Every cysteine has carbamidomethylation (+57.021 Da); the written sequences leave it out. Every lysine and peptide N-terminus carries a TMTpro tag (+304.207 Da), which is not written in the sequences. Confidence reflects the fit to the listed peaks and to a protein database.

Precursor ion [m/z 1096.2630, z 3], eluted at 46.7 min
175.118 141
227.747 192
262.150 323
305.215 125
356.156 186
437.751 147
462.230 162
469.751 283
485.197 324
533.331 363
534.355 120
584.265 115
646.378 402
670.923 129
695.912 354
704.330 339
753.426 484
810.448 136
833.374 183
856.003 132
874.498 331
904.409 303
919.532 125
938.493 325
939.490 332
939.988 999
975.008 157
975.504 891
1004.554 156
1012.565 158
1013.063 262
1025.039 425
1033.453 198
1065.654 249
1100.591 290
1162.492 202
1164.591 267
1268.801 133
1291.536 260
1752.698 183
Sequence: VLRPQVTAVAQQNQGEVPEPQDM[Oxidation]K
Probability: 60%
Runners-up: other, probability 40%
Interpreted peaks: y5 iso1 = 939.490 | y5-CH4SO = 874.498 | y5 = 938.493 | y7-CH4SO = 1100.591 | y5²⁺ = 469.751 | y7 = 1164.591 | b16²⁺ iso1 = 1013.063 | b16²⁺ = 1012.565 | y5-CH4SO²⁺ = 437.751 | b9 = 1268.801 | tag ion = 305.215 | b14²⁺ = 919.532 | y2-CH4SO = 534.355

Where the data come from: Biological source: Homo sapiens. Recorded for this sample: material: cells. The digesting enzyme was trypsin. These are HCD spectra.